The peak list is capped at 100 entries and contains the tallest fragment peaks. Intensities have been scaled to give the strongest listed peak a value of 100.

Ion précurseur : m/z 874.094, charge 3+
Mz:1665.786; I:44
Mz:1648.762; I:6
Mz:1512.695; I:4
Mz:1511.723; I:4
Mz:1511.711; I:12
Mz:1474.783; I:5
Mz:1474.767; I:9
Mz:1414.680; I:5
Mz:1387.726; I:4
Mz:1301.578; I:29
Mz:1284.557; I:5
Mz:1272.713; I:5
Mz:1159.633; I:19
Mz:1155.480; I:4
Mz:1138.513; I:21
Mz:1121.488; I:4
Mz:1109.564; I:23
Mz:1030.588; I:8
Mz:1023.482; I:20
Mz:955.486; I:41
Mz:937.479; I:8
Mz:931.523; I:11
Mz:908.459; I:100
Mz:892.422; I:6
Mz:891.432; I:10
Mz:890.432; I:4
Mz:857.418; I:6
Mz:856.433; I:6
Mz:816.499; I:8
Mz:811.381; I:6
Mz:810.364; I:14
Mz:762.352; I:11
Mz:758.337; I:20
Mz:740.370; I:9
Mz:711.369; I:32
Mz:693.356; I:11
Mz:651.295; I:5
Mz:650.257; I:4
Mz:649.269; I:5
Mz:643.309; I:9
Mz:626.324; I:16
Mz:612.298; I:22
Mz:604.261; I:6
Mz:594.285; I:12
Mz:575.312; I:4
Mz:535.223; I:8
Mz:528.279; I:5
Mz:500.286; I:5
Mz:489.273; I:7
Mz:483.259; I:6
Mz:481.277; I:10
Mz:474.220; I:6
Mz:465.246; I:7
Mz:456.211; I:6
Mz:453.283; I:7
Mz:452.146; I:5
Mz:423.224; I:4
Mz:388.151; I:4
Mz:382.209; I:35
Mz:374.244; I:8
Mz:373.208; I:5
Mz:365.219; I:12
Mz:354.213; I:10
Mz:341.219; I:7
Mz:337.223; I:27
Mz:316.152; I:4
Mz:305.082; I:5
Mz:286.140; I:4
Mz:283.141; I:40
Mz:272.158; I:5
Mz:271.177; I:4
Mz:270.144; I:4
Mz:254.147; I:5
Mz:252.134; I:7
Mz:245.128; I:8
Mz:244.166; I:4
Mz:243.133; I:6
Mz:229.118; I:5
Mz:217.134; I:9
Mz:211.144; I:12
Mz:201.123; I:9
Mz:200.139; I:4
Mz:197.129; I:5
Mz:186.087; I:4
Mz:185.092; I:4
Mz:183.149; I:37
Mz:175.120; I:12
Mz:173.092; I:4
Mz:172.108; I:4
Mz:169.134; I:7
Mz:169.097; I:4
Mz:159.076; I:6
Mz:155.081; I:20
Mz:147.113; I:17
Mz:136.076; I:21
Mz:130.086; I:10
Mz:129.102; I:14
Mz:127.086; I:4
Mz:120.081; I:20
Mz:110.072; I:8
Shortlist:
1) VPGQVTEPFPGPIYDDPANHDNLK (0.99)
Modified residues: none; Formula: C118H174N30O38; Calculated monoisotopic mass: 2619.2605 Da; Matched intensity: 70%; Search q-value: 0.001; Measured neutral mass: 2619.260 Da; Order not shown by the fragments: V1-P2, G3-Q4, T6-E7, P8-F9, P10-G11, P12-I13, P17-A18, H20-D21, N22-L23
Annotated peaks: 110.072 -> Imm-H, 120.081 -> Imm-F, 127.086 -> int PG-28, 129.102 -> y1-18, 130.086 -> y1-17, 136.076 -> Imm-Y, 147.113 -> y1, 155.081 -> int PG, 169.097 -> int PA, 169.134 -> a2, 183.149 -> int PI-28, 186.087 -> int GQ, 197.129 -> b2, 201.123 -> int VT, 211.144 -> int PI, 217.134 -> int PF-28, 245.128 -> int PF, 252.134 -> int PGP, 283.141 -> int PGQ, 354.213 -> a4, 365.219 -> int PGPI, 374.244 -> y3, 382.209 -> b4, 453.283 -> a5, 481.277 -> b5, 483.259 -> int PGQVT, 528.279 -> int PGPIY, 535.223 -> int PANHD, 604.261 -> int PIYDD, 612.298 -> int PGQVTE, 626.324 -> y5, 643.309 -> int PGPIYD, 649.269 -> int PANHDN, 651.295 -> y11^2, 693.356 -> b7-18, 711.369 -> b7, 740.370 -> y6, 891.432 -> y8-17, 908.459 -> y8, 937.479 -> b9-18, 955.486 -> b9, 1023.482 -> y9, 1109.564 -> b11, 1121.488 -> y10-17, 1138.513 -> y10, 1284.557 -> y11-17, 1301.578 -> y11, 1511.711 -> y13, 1648.762 -> y15-17, 1665.786 -> y15

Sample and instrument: The study's record names Spodoptera frugiperda and Trichoplusia ni. Recorded for this sample: strain: Sf21; material: cells; extract: tryptic peptides, high pH reversed-phase prefractionated; method: MaxQuant Andromeda peak list, HCD FTMS. Peptides were generated by digestion with trypsin. Fragment m/z values are singly charged equivalents where a charge could be assigned, and as recorded otherwise.